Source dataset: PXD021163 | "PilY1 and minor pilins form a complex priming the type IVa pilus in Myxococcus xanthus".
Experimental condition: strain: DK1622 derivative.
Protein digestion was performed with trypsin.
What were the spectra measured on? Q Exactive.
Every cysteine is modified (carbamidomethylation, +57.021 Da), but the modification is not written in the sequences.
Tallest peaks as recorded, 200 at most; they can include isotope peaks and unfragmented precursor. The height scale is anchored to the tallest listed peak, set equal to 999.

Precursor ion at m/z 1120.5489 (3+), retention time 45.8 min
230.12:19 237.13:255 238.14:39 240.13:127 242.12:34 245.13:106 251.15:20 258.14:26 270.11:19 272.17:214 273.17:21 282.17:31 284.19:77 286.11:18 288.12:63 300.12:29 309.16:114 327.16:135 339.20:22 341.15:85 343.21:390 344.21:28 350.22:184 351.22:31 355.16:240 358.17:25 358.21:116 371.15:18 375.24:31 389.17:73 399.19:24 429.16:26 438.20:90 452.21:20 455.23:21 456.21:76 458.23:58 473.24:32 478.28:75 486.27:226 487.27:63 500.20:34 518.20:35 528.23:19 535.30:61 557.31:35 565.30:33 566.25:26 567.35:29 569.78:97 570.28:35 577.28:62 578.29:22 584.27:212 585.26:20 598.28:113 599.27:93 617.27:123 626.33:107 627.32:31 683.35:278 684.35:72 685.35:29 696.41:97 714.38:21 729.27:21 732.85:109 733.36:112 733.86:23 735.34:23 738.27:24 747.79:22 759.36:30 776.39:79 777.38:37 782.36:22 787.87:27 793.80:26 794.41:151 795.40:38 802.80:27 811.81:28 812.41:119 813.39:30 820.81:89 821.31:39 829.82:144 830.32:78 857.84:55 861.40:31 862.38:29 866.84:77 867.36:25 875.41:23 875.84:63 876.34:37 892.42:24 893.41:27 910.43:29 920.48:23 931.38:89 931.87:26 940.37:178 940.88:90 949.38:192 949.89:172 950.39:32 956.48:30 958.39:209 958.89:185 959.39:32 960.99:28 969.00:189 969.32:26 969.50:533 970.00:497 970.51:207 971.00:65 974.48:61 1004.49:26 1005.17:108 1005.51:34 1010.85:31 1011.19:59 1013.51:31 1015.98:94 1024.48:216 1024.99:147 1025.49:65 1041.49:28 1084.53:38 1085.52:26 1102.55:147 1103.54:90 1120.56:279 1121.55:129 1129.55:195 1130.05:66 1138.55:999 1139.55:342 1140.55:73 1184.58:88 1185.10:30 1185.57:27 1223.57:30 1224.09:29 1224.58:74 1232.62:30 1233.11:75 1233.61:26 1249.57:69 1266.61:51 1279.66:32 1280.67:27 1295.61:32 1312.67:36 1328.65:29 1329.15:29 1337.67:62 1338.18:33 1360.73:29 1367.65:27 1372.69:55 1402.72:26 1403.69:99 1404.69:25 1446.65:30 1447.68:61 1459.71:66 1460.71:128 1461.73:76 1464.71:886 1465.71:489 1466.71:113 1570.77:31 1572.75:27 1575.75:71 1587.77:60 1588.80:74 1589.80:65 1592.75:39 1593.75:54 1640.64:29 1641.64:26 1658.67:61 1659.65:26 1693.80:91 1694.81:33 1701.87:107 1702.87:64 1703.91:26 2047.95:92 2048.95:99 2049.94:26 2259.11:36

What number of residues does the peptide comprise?
31 amino acid residues.

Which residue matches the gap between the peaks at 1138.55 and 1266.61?
A gap of 128.06 fits glutamine (Q), residue mass 128.06.

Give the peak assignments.
y2 +PR = 272.17, y3 +A = 343.21, y4 +D = 458.23, y6 +PA = 626.33, y7 +G = 683.35, y10 +TQE = 1041.49, y11 +P = 1138.55, y11++ = 569.78, y12 +Q = 1266.61, y13 +T = 1367.65, y14 +P = 1464.71, y14++ = 732.85, y15 +Q = 1592.75, y16 +T = 1693.80, y19 +PEQ = 2047.95, y19++ = 1024.48, y21++ +PL = 1129.55, b6 = 617.27, b8 +PF = 861.40, b9 +L = 974.48, b10 +Q = 1102.55, b12 +PL = 1312.67, y12-NH3 = 1249.57, y14-NH3 = 1447.68, y15-NH3 = 1575.75, y15-H2O++ = 787.87, y19-NH3++ = 1015.98, y22-H2O++ = 1184.58, b4-H2O = 399.19, b5-H2O = 528.23, b6-H2O = 599.27, b9-H2O = 956.48, b10-H2O = 1084.53, int PF = 245.13, int SEA-H2O = 270.11, int SEA = 288.12, int TQP-H2O = 309.16, int TQP = 327.16, int LQP = 339.20, int GPAD = 341.15, int PEQ = 355.16, int QTQ = 358.17, int PFL = 358.21, int TSEA = 389.17, int PADAP = 452.21, int QTQP = 455.23, int PEQT = 456.21, int PFLQ = 486.27, int PLPEQ = 565.30, int PEQTQ = 584.27, int PFLQPL = 696.41, y2 iso1 = 273.17, y3 iso1 = 344.21, int PFLQ iso1 = 487.27, y11++ iso1 = 570.28, y6 iso1 = 627.32, y7 iso1 = 684.35, y7 iso2 = 685.35, y14++ iso1 = 733.36, y14++ iso2 = 733.86, y19++ iso1 = 1024.99, y19++ iso2 = 1025.49, y21++ iso1 = 1130.05, y11 iso1 = 1139.55, y11 iso2 = 1140.55, y14 iso1 = 1465.71, y14 iso2 = 1466.71, y15 iso1 = 1593.75, y16 iso1 = 1694.81, y19 iso1 = 2048.95, y19 iso2 = 2049.94

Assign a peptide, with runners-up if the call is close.
#1 VETSEAPFLQPLPEQTQPTQPTQEGPADAPR - firm

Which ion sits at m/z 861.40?
It is b8 at m/z 861.40: the first 8 residues (VETSEAPF), charge 1+.